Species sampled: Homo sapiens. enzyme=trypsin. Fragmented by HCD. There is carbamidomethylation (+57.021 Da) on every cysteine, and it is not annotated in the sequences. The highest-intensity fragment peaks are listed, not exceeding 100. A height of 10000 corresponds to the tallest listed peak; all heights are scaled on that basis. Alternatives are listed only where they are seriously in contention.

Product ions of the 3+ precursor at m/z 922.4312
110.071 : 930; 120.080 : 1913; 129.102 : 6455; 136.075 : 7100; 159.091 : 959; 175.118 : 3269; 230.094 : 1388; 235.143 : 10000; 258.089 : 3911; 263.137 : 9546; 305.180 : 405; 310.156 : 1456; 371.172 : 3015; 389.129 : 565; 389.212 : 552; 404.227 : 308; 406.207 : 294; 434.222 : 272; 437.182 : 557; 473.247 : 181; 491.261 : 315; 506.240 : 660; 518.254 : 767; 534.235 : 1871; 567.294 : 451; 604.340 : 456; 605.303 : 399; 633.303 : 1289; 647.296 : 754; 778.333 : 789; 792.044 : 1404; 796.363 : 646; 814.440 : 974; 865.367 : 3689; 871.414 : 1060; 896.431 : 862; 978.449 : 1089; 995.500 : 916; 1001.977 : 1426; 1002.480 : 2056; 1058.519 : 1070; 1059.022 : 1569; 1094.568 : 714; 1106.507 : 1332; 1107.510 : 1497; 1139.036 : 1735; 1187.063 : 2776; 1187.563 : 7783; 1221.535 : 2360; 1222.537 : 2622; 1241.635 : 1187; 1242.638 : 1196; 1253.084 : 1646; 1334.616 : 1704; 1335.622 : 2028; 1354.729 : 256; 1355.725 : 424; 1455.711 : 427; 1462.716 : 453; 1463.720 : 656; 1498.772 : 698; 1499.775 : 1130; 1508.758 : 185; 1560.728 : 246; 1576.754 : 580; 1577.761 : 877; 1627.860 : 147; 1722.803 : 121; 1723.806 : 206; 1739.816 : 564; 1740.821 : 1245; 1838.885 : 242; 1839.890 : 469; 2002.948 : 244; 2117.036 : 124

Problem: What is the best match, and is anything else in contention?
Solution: VYMPCLYVYNKIDQISMEEVDR 99%

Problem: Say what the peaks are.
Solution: 136.075 -> imm. Y | 175.118 -> y1 | 235.143 -> a2 | 263.137 -> b2 | 371.172 -> int. PCL | 389.129 -> int. MPC | 389.212 -> y3 | 406.207 -> int. YNK | 437.182 -> int. CLY | 518.254 -> y4 | 534.235 -> int. PCLY | 633.303 -> int. PCLYV | 647.296 -> y5 | 778.333 -> y6 | 796.363 -> int. PCLYVY | 865.367 -> y7 | 978.449 -> y8 | 1106.507 -> y9 | 1107.510 -> y9 isotope | 1221.535 -> y10 | 1222.537 -> y10 isotope | 1334.616 -> y11 | 1335.622 -> y11 isotope | 1462.716 -> y12 | 1463.720 -> y12 isotope | 1576.754 -> y13 | 1577.761 -> y13 isotope | 1722.803 -> y14-NH3 | 1723.806 -> y14-NH3 isotope | 1739.816 -> y14 | 1838.885 -> y15 | 1839.890 -> y15 isotope

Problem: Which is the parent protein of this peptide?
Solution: Developmentally-regulated GTP-binding protein 2 (DRG2, P55039), residues 237 to 258.

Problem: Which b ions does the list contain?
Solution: b2.

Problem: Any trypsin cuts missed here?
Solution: 1, on the C-terminal side of K11.